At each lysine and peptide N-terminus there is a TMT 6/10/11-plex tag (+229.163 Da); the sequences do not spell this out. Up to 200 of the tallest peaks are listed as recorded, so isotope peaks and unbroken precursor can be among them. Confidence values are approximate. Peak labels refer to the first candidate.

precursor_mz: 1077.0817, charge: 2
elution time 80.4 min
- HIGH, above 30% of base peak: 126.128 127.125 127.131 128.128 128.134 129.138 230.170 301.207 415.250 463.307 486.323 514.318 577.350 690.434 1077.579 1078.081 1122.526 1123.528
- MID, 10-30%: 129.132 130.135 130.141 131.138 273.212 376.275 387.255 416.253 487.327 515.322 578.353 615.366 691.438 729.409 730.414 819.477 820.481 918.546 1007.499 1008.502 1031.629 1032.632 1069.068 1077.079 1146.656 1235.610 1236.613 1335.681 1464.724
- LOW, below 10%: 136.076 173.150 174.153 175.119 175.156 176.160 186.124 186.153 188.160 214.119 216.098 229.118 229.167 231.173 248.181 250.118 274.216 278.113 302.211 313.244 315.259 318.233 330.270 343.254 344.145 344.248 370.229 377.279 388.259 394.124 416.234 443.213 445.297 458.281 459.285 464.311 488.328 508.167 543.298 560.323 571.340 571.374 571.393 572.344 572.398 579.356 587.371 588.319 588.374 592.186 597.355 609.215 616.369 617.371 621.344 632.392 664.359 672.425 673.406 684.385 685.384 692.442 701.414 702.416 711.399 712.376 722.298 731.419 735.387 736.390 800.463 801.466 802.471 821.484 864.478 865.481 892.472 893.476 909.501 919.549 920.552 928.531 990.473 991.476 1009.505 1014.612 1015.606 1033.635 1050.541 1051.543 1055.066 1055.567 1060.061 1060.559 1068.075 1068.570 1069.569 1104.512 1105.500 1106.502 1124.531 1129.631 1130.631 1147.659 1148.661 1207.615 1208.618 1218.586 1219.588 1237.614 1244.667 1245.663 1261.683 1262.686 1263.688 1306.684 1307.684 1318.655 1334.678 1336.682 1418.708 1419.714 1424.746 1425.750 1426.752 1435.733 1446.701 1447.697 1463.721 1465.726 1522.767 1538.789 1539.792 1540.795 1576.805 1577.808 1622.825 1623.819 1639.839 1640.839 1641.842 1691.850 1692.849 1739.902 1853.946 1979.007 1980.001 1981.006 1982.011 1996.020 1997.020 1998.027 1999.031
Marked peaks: reporter 126.128, reporter 127.125, reporter 127.131, reporter 128.128, reporter 128.134, reporter 129.132, reporter 129.138, reporter 130.135, reporter 130.141, reporter 131.138, Imm-Y 136.076, internal NV-CO 186.124, internal NV 214.119, internal TN 216.098, internal DL 229.118, tag ion 230.170, tag ion iso1 231.173, internal NY-CO 250.118, a1 273.212, a1 iso1 274.216, internal NY 278.113, b1 301.207, b1 iso1 302.211, internal DDL 344.145, y1 376.275, y1 iso1 377.279, a2 387.255, a2 iso1 388.259, internal YDD 394.124, b2 415.250, b2 iso1 416.253, internal DDLV 443.213, y2-H2O 445.297, y2 463.307, y2 iso1 464.311, a3 486.323, a3 iso1 487.327, a3 iso2 488.328, internal NYDD 508.167, b3 514.318, b3 iso1 515.322, y3-NH3 560.323, y3 577.350, y3 iso1 578.353, y3 iso2 579.356, a4 587.371, a4 iso1 588.374, b4-H2O 597.355, b4 615.366, b4 iso1 616.369, b4 iso2 617.371, y4-H2O 672.425, y4-NH3 673.406, y4 690.434, y4 iso1 691.438, y4 iso2 692.442, a5 701.414, a5 iso1 702.416, b5-H2O 711.399, b5-NH3 712.376, b5 729.409, b5 iso1 730.414, b5 iso2 731.419, y5-H2O 801.466, y5-H2O iso1 802.471, y5 819.477, y5 iso1 820.481, y5 iso2 821.484, a6 864.478, a6 iso1 865.481, b6 892.472, b6 iso1 893.476, y6 918.546, y6 iso1 919.549, y6 iso2 920.552, b7-NH3 990.473, b7-NH3 iso1 991.476, b7 1007.499, b7 iso1 1008.502, b7 iso2 1009.505, y7-NH3 1014.612, y7 1031.629, y7 iso1 1032.632, y7 iso2 1033.635, precursor-H2O 2+ 1068.075, precursor-NH3 2+ 1068.570, precursor-NH3 2+ iso1 1069.068, precursor-NH3 2+ iso2 1069.569, precursor 2+ 1077.079, b8-H2O 1104.512, b8-NH3 1105.500, b8-NH3 iso1 1106.502, b8 1122.526, b8 iso1 1123.528, b8 iso2 1124.531, y8-NH3 1129.631, y8-NH3 iso1 1130.631, y8 1146.656, y8 iso1 1147.659, y8 iso2 1148.661, a9 1207.615, a9 iso1 1208.618, b9-NH3 1218.586, b9-NH3 iso1 1219.588, b9 1235.610, b9 iso1 1236.613, b9 iso2 1237.614, y9-NH3 1244.667, y9-NH3 iso1 1245.663, y9 1261.683, y9 iso1 1262.686, y9 iso2 1263.688, a10 1306.684, a10 iso1 1307.684, b10 1334.678, b10 iso1 1335.681, b10 iso2 1336.682, y10 1424.746, y10 iso1 1425.750, y10 iso2 1426.752, a11 1435.733, b11-NH3 1446.701, b11-NH3 iso1 1447.697, b11 1463.721, b11 iso1 1464.724, b11 iso2 1465.726, y11 1538.789, y11 iso1 1539.792, y11 iso2 1540.795, b12 1576.805, b12 iso1 1577.808, y12 1639.839
Hits:
1. ANVTNYDDLVELNSK (confidence 0.99)
PTMs: only the fixed ones
Calculated monoisotopic mass: 2152.1418 Da
Error: +3.3 ppm
Matched intensity: 87%
Backbone bonds with an ion: 14 of 14
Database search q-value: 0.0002

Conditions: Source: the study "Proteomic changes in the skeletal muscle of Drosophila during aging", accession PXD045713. Sample: Drosophila melanogaster. The sample: run type: fraction series; strain: w1118; material: thorax (skeletal muscle), male; mixed conditions: age 1 week and 8 weeks; fraction: 12. The enzyme used for digestion was trypsin. Acquired on Orbitrap Fusion with HCD.